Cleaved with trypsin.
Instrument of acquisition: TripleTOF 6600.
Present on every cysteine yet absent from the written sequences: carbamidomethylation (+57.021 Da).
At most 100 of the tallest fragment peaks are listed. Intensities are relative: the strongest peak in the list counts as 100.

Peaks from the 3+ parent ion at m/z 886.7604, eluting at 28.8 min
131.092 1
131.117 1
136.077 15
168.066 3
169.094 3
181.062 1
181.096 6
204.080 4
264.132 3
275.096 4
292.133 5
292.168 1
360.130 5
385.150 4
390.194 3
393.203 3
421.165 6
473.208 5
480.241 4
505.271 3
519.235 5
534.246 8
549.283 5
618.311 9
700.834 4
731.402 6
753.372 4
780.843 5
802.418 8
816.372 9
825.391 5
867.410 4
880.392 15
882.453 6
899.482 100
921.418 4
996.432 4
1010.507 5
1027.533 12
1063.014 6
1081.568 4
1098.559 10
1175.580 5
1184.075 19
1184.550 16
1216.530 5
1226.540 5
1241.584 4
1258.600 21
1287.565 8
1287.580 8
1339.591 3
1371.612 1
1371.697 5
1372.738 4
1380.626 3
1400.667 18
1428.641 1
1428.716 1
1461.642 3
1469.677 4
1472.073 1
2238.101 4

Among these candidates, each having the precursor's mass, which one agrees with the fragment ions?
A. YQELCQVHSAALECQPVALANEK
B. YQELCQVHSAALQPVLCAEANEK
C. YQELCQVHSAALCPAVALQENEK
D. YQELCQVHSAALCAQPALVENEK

The answer is YQELCQVHSAALCAQPALVENEK, option D. Count of matched b and y ions: 14 for A, 14 for B, 17 for C and 24 for D.

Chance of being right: 0.99
Peak identities: {"390.194": "y3", "519.235": "y4", "618.311": "y5", "731.402": "y6", "802.418": "y7", "899.482": "y8", "1027.533": "y9", "1098.559": "y10", "1258.600": "y11", "1371.697": "y12", "1063.014": "y19^2+", "2238.101": "y20", "1184.075": "y21^2+", "292.133": "b2", "421.165": "b3", "534.246": "b4", "921.418": "b7", "1216.530": "b10", "1287.580": "b11", "1400.667": "b12", "700.834": "b12^2+", "780.843": "b13^2+", "816.372": "b14^2+", "880.392": "b15^2+", "393.203": "y7-NH3^2+", "882.453": "y8-NH3", "1010.507": "y9-NH3", "505.271": "y9-H2O^2+", "1081.568": "y10-NH3", "1241.584": "y11-NH3", "1175.580": "y21-NH3^2+", "264.132": "a2", "136.077": "imm(Y)"}